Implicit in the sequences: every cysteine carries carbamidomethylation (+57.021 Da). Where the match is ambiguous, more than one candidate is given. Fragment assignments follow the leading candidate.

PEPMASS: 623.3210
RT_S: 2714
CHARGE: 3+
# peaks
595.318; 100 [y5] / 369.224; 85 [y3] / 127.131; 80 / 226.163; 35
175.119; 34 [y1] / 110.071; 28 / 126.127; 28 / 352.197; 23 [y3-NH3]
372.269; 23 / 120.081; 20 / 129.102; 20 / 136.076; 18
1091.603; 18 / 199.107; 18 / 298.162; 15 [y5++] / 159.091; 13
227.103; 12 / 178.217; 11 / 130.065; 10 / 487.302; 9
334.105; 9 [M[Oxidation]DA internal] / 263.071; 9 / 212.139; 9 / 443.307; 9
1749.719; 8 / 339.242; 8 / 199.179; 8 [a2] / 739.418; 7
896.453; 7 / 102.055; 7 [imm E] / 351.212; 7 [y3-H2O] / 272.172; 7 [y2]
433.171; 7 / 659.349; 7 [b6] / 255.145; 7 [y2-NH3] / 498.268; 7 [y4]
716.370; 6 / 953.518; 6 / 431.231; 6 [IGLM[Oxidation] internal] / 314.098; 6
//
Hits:
1. LIGLM[Oxidation]DAVDESIPEPPR, probability 90%
Chemical formula: C81H134N20O28S; Share of listed intensity explained: 43%; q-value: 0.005; Measured neutral mass: 1866.941 Da; Residues whose order the peaks leave open: L1-D6, A7-I12

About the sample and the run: The sample derives from Actinosynnema pretiosum. Sample conditions: strain: ATCC 31280; material: mycelium cell lysate; genotype: wild type; extract: photoaffinity probe pull-down, streptavidin enrichment; tmt mix: dead-YNE control probe (126) and QG-YNE AP-3 probe (127). Cleavage enzyme: trypsin. Instrument: Orbitrap Fusion Lumos; fragmentation: HCD.